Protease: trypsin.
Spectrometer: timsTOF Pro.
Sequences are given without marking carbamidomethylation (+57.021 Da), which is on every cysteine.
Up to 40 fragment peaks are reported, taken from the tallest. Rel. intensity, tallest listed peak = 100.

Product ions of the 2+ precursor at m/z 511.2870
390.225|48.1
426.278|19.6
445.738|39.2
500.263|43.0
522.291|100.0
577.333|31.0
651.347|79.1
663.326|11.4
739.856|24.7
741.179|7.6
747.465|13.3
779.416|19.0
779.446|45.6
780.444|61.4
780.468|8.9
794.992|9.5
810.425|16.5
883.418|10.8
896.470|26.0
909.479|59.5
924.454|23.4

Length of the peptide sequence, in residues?
Number of residues: 8.

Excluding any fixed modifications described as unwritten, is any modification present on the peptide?
The answer is no.

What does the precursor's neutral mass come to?
In daltons, 1020.559, from (m/z − 1.00728) × 2.

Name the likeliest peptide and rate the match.
IEKEYLAR, secure

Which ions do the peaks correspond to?
651.347 = y(5), 779.446 = y(6), 390.225 = y(6) 2+, 500.263 = b(4), 663.326 = b(5), 445.738 = y(7)-H2O 2+

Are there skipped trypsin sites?
Yes, 1; the enzyme did not cut after K3.

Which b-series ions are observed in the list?
b4 and b5.

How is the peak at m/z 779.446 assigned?
m/z 779.446, ion y(6), the last 6 residues (KEYLAR), charge 1+.